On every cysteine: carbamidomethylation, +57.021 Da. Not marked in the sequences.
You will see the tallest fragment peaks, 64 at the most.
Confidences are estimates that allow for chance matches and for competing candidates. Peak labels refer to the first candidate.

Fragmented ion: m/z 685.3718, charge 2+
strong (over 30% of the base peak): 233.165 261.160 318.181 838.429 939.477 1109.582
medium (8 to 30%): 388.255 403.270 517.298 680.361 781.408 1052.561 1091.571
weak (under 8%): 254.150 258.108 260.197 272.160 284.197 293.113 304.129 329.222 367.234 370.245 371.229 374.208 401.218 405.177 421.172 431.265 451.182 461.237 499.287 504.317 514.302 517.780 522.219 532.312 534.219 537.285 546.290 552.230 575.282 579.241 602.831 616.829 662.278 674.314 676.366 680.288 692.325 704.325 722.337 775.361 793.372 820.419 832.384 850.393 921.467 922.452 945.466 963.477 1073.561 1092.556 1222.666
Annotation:
a2: 233.17
internal GLT-18: 254.15
internal EQ: 258.11
y2: 260.20
b2: 261.16
internal GLT: 272.16
internal LGL: 284.20
internal YE: 293.11
b3: 318.18
y3-18: 370.25
y3-17: 371.23
y3: 388.26
a4: 403.27
internal YEQ: 421.17
b4: 431.27
internal GTYE: 451.18
y8-18(2+): 461.24
y4-18: 499.29
a5: 504.32
b5-18: 514.30
y4: 517.30
y9-18(2+): 517.78
internal TYEQ: 522.22
b5: 532.31
y10-18(2+): 546.29
y11-18(2+): 602.83
precursor-18(2+): 676.37
y5: 680.36
y6: 781.41
y7-18: 820.42
y7: 838.43
y8-18: 921.47
y8-17: 922.45
y8: 939.48
y9: 1052.56
y10-18: 1091.57
y10: 1109.58
y11: 1222.67
Top candidate: FLGLTGTYEQIK
Estimated probability: 99%
Mods: none; Elemental formula: C64H100N14O19; Mass error: +0.1 ppm; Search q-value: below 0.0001; Taxon: Chaetomium thermophilum; Observed mass: 1368.729 Da

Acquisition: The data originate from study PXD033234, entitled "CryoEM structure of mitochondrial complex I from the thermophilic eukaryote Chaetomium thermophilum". The sample originates from Thermochaetoides thermophila. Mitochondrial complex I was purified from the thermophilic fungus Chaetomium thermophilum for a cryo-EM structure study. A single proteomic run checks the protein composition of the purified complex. Conditions of this sample: material: purified mitochondrial complex I. Digestion was done with trypsin. Instrument: Orbitrap Fusion Lumos, HCD.